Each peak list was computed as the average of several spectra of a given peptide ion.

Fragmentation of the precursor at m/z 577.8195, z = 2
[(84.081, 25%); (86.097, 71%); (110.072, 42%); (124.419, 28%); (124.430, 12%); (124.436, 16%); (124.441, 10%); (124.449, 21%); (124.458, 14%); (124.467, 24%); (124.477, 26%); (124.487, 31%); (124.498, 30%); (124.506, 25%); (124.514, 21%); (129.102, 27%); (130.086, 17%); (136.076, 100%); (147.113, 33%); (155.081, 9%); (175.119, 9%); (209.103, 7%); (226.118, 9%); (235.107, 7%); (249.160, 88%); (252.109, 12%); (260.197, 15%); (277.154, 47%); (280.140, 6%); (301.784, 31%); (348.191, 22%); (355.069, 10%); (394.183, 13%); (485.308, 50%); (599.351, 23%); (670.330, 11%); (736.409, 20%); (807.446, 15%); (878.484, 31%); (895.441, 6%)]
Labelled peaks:
ion	m/z
y(1) +K	147.113
y(2) +L	260.197
y(4) +PQ	485.308
y(5) +N	599.351
y(6) +H	736.409
y(7) +A	807.446
y(8) +A	878.484
b(2) +LY	277.154
b(3) +A	348.191
b(6) +AHN	670.330
b(8) +PQ	895.441
y(1)-18	129.102
y(1)-17	130.086
a(2)	249.160
internal-AH	209.103
internal-PQ	226.118
internal-YA	235.107
internal-HN	252.109
internal-AAH	280.140
internal-AAHN	394.183
imm K-17	84.081
imm L/I	86.097
imm H	110.072
imm Y	136.076
Sequence: LYAAHNPQLK
Posterior probability: 0.99
Modifications: none; Calculated monoisotopic mass: 1153.6244 Da; Backbone bonds with an ion: 7 of 9; Source protein: Putative carboxymethylenebutenolidase (ysgA, P56262); Residues the ladder does not order: L1-Y2, P7-Q8

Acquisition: Organism(s): Escherichia coli. The fragments were produced by HCD.